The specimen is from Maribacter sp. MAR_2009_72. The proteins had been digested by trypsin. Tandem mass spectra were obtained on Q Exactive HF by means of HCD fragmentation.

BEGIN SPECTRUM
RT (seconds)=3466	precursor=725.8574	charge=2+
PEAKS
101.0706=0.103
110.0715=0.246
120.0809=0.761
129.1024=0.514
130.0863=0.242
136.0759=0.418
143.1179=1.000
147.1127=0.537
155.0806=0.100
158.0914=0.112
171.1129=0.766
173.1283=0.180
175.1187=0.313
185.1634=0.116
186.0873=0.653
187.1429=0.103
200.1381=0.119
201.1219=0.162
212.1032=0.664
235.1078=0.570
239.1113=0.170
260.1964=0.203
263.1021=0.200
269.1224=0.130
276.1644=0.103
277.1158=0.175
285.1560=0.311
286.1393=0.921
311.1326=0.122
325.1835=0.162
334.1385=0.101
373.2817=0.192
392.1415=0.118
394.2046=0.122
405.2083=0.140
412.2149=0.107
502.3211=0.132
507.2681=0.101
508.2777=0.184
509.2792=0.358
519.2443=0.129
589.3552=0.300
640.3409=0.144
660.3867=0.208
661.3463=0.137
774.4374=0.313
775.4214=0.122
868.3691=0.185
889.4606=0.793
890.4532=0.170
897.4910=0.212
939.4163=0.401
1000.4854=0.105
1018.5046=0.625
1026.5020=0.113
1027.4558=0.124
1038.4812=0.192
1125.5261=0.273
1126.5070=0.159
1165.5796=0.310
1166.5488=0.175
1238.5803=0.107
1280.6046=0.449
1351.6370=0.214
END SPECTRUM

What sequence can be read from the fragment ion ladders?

The precursor ion at m/z 725.8574 carries charge 2+, so its neutral mass is 1449.700 Da.

y series, read from the C-terminus, beginning at water plus a proton (19.018):
y1 147.1127: +128.0949 = K
y2 260.1964: +113.0837 = L/I
y3 373.2817: +113.0853 = L/I
y4 502.3211: +129.0394 = E
y5 589.3552: +87.0341 = S
y6 660.3867: +71.0315 = A
y7 774.4374: +114.0507 = N
y8 889.4606: +115.0232 = D
y9 1018.5046: +129.0440 = E
y10 1165.5796: +147.0750 = F
y11 1280.6046: +115.0250 = D
y12 1351.6370: +71.0324 = A
Last y -> MH+ (whole peptide): 99.07 = V

b series, read from the N-terminus, beginning at a proton (1.007):
b2 171.1129: +170.1056 = maybe A + V, or G + L/I; order not shown
b3 286.1393: +115.0264 = D

The peptide comes out as VADFEDNASELLK, calculated mass 1449.699 Da. The mass differences alone cannot distinguish L from I.

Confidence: secure, 99%
Assigned peaks:
120.0809  imm. F
129.1024  y1-H2O
130.0863  y1-NH3
143.1179  a2
147.1127  y1
158.0914  int NA-CO
171.1129  b2
186.0873  int NA
235.1078  int DF-CO
260.1964  y2
263.1021  int DF
277.1158  int FE
286.1393  b3
334.1385  int ADF
373.2817  y3
502.3211  y4
589.3552  y5
660.3867  y6
774.4374  y7
889.4606  y8
1000.4854  y9-H2O
1018.5046  y9
1165.5796  y10
1280.6046  y11
1351.6370  y12